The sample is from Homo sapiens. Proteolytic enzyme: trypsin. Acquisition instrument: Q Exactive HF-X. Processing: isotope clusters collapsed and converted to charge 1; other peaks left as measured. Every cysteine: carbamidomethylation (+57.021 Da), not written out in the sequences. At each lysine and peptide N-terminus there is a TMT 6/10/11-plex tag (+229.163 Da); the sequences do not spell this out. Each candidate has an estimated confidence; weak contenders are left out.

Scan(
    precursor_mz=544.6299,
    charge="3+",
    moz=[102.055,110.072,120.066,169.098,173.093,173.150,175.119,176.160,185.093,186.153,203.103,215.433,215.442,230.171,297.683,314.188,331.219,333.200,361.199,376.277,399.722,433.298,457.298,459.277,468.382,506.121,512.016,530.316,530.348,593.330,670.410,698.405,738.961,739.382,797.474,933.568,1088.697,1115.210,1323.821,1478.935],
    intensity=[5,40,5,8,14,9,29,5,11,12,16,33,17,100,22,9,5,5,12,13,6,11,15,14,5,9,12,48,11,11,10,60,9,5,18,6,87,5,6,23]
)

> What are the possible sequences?
NIHACTICGK, near certain

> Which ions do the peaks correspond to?
mz,ion
110.072,imm(H)
230.171,tag ion
297.683,b(3)++
333.200,b(4)++
376.277,y(1)
433.298,y(2)
457.298,b(2)
593.330,y(3)